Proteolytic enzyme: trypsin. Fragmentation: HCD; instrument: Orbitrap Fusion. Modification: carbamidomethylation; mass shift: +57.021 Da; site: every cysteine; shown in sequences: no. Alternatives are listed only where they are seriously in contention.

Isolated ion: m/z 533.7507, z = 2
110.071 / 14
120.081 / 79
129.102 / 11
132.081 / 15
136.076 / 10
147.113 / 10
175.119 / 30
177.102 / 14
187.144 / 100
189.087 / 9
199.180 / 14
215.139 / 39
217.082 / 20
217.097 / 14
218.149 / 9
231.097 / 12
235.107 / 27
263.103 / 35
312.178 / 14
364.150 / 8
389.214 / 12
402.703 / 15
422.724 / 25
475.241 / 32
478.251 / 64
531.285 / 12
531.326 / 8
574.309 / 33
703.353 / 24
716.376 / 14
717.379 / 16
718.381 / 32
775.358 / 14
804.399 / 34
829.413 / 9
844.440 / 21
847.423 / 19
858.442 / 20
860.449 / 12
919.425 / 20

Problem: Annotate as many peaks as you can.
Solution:
mz,ion
175.119,y1 +R
312.178,y2 +H
475.241,y3 +Y
574.309,y4 +V
703.353,y5 +E
804.399,y6 +T
402.703,y6²⁺
919.425,y7 +D
263.103,b2 +FD
364.150,b3 +T
235.107,a2
189.087,int. DT-CO
217.082,int. DT
231.097,int. TE
110.071,imm. H
120.081,imm. F
136.076,imm. Y

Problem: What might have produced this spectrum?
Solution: FDTEVYHR, probability 99%

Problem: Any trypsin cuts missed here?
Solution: No.